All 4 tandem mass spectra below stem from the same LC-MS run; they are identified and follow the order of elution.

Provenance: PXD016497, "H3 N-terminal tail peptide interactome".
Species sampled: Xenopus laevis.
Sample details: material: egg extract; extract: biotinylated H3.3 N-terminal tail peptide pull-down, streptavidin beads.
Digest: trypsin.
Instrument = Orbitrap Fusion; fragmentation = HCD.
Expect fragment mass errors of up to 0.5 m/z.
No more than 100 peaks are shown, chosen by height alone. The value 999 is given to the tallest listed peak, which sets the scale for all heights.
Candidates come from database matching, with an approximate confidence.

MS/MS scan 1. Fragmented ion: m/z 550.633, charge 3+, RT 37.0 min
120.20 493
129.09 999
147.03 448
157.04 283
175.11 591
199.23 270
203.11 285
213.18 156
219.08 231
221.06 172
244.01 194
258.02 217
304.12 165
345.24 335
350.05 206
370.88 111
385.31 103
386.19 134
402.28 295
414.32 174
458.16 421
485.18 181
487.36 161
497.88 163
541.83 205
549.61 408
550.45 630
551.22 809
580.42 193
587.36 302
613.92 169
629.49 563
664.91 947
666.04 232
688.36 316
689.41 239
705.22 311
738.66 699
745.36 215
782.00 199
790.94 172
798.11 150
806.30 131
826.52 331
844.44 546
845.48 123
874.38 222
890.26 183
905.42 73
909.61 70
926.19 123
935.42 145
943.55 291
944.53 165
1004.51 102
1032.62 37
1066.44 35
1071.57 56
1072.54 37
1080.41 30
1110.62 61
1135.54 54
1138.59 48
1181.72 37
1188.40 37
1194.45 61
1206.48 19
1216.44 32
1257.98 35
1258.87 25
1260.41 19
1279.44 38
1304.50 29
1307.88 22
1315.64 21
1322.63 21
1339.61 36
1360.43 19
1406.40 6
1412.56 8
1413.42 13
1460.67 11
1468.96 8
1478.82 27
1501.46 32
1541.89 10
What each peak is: 120.20 -> Imm-F | 129.09 -> y1-H2O | 147.03 -> y1 or a2 | 157.04 -> b2-H2O | 175.11 -> b2 | 304.12 -> b3-H2O | 345.24 -> b7-H2O^2 | 487.36 -> y4 | 629.49 -> y11^2 | 664.91 -> y12^2 | 738.66 -> y13^2 | 745.36 -> y6 | 782.00 -> y14^2 | 806.30 -> b8 | 844.44 -> y7 | 845.48 -> y7+i | 905.42 -> b9 | 943.55 -> y8 | 944.53 -> y8+i | 1071.57 -> y9 | 1072.54 -> y9+i
Likeliest peptide: SSFAADKVVEEIRAK (prob. 99%)
Cleavages seen: 9 of 14
Order not shown by the fragments: A5-D6, I12-K15

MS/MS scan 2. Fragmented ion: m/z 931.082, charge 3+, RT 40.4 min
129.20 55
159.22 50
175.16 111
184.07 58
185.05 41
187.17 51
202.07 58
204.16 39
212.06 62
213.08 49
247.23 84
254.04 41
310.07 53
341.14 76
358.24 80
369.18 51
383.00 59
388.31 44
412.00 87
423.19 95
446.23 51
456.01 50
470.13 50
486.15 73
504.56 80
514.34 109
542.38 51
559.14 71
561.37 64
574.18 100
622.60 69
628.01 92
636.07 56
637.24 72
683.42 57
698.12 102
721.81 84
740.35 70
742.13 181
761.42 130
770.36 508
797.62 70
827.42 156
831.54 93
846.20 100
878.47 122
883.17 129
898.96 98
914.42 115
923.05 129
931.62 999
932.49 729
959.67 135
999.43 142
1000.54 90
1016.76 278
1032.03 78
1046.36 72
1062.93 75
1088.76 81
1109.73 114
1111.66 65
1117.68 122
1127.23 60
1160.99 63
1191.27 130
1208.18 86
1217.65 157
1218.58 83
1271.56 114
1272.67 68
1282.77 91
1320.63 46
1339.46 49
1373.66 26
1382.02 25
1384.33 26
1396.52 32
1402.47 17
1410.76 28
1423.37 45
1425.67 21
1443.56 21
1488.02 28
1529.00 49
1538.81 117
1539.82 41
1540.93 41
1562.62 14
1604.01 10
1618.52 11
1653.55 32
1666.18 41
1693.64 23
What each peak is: 159.22 -> Imm-W | 175.16 -> y1 | 202.07 -> a2 | 212.06 -> b2-H2O | 341.14 -> b3-NH3 | 358.24 -> b3 | 514.34 -> y4 | 574.18 -> b5 | 721.81 -> y15^2 | 770.36 -> y16^2 | 827.42 -> y8 | 999.43 -> y10 | 1000.54 -> y10+i | 1016.76 -> y20^2 | 1109.73 -> y21^2 | 1217.65 -> y23^2 | 1271.56 -> y13 | 1272.67 -> y13+i | 1538.81 -> y16 | 1539.82 -> y16+i
Likeliest peptide: NDQDTWDYTNPGLSGQGDAAGNPNKR (prob. 99%)
Cleavages seen: 10 of 25
Order not shown by the fragments: N1-Q3, D4-T5, D7-N10, G12-L13, S14-Q16, G17-D18, A19-N22, P23-K25

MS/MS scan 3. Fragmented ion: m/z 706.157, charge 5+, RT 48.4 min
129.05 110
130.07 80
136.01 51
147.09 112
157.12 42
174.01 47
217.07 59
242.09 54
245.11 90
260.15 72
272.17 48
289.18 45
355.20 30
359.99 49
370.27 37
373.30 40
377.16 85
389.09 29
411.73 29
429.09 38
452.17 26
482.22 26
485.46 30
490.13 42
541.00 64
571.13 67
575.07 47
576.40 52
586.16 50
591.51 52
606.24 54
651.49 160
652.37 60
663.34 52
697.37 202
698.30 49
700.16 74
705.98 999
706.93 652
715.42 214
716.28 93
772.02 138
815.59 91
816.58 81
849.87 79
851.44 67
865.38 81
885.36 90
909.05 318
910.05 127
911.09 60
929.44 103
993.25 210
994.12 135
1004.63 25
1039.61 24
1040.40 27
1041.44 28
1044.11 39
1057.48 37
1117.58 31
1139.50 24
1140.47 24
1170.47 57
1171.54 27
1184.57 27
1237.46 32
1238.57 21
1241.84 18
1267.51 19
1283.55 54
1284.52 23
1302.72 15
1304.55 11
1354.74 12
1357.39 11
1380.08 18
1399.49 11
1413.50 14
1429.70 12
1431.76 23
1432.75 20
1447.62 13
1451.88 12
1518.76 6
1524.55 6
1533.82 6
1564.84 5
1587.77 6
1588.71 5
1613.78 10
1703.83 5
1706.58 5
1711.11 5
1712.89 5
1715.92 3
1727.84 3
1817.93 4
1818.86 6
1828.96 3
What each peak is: 129.05 -> y1-H2O | 147.09 -> y1 | 157.12 -> a2 | 242.09 -> y2-H2O | 260.15 -> y2 | 355.20 -> y3-H2O | 370.27 -> a4 | 373.30 -> y3 | 651.49 -> y11^2 | 663.34 -> b6 | 700.16 -> b20^3 | 715.42 -> y12^2 | 772.02 -> y13^2 | 851.44 -> b16^2 | 909.05 -> b17^2 | 993.25 -> b19^2 | 1039.61 -> y19-H2O^2 | 1044.11 -> y28^3 | 1117.58 -> y9 | 1302.72 -> b12 | 1304.55 -> b25-H2O^2 | 1429.70 -> y12 | 1431.76 -> b13 | 1432.75 -> b13+i
Likeliest peptide: LANVHQATSENHEQAADPAIQALESRQEDILK (prob. 99%)
Cleavages seen: 13 of 31
Order not shown by the fragments: L1-V4, H5-Q6, A7-H12, Q14-A16, P18-A19, A22-L23, E24-D29

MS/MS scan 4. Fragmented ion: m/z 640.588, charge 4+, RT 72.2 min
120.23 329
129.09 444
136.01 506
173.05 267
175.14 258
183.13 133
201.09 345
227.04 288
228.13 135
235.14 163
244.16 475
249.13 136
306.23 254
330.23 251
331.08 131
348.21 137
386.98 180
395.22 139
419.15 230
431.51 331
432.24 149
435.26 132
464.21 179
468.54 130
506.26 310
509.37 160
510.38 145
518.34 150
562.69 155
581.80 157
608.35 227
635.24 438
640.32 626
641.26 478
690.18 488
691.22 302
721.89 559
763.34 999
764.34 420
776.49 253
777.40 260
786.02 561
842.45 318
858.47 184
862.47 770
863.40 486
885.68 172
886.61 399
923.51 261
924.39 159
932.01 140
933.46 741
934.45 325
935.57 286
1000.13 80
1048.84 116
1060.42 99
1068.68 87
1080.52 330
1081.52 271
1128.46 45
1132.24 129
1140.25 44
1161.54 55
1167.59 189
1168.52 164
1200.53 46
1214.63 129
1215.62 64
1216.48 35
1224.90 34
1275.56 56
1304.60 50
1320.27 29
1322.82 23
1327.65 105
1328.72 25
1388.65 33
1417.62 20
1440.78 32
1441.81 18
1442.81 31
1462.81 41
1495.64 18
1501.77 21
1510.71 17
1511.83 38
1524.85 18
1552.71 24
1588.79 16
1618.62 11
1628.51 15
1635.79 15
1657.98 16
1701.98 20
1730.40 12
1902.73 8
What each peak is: 120.23 -> Imm-F | 129.09 -> y1-H2O | 136.01 -> Imm-Y | 227.04 -> y2-NH3 | 244.16 -> y2 | 395.22 -> b7^2 | 464.21 -> b4 | 509.37 -> y4 | 690.18 -> b6 | 721.89 -> y11^2 | 777.40 -> y12-NH3^2 or y12-H2O^2 | 786.02 -> y12^2 | 842.45 -> y13^2 | 858.47 -> b8-H2O | 923.51 -> y7 | 924.39 -> y7+i | 1000.13 -> y16^2 | 1048.84 -> y17^2 | 1214.63 -> y9 | 1327.65 -> y10 | 1442.81 -> y11 | 1552.71 -> y12-H2O
Likeliest peptide: KFSTPEVSLQDIYKDWIQHPK (prob. 99%)
Cleavages seen: 12 of 20
Order not shown by the fragments: K1-T4, Y13-K14, D15-I17, Q18-H19, P20-K21